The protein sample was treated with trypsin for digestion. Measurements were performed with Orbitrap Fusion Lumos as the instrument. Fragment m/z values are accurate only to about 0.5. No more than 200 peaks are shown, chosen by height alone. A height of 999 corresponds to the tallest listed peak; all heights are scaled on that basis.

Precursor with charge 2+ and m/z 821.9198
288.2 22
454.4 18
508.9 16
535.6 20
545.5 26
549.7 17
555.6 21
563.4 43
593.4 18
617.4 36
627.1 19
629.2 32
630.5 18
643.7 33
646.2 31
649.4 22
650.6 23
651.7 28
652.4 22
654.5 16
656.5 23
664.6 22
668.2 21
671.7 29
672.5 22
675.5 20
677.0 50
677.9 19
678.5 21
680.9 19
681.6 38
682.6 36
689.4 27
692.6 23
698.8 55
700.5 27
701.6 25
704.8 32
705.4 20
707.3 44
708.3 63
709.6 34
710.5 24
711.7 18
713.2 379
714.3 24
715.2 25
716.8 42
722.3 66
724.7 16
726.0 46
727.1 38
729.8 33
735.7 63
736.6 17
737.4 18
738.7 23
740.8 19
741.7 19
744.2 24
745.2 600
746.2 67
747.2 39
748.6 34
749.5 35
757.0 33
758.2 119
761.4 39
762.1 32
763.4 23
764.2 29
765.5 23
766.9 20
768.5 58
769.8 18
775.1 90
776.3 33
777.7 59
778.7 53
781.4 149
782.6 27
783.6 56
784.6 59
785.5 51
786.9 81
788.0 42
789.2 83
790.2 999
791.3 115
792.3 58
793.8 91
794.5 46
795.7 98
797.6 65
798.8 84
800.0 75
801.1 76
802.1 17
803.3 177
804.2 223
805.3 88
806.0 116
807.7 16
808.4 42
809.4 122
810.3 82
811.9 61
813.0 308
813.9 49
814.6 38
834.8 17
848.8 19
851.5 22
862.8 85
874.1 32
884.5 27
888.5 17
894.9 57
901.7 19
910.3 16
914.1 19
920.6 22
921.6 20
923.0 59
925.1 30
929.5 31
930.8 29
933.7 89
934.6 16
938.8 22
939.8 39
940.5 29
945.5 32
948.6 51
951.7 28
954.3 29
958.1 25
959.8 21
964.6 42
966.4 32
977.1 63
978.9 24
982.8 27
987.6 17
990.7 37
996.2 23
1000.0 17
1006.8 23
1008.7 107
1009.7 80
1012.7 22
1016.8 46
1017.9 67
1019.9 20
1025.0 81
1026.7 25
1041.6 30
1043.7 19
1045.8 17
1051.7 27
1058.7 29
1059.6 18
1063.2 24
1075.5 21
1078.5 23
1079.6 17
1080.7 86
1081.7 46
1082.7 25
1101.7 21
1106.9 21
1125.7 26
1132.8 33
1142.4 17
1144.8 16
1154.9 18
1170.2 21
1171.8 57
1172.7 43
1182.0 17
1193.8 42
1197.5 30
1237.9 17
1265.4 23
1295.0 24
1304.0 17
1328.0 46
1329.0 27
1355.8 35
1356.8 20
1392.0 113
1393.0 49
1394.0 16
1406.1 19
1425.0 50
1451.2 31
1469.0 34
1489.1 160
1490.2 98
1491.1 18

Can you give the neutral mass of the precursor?
That works out to 1641.825 Da: (m/z − 1.00728) × 2.

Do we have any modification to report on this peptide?
Yes, this peptide carries oxidation on M7 and oxidation on M11.

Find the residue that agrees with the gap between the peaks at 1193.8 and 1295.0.
The interval measures 101.2 and matches threonine (T), residue mass 101.0.

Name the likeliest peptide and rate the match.
GPPPTLM(+15.99)AGQM(+15.99)LEIR 0.99

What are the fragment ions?
862.8: y7 | 933.7: y8 +A | 1080.7: y9 +M(+15.99) | 1193.8: y10 +L | 1295.0: y11 +T | 1392.0: y12 +P | 1489.1: y13 +P | 745.2: y13^2+ | 793.8: y14^2+ +P | 781.4: b8 | 1355.8: b13 | 1469.0: b14 +I | 545.5: b6-18 | 692.6: b7-18 | 813.0: precursor-18^2+ | 934.6: y8 isotope | 1081.7: y9 isotope | 1356.8: b13 isotope | 1393.0: y12 isotope | 1490.2: y13 isotope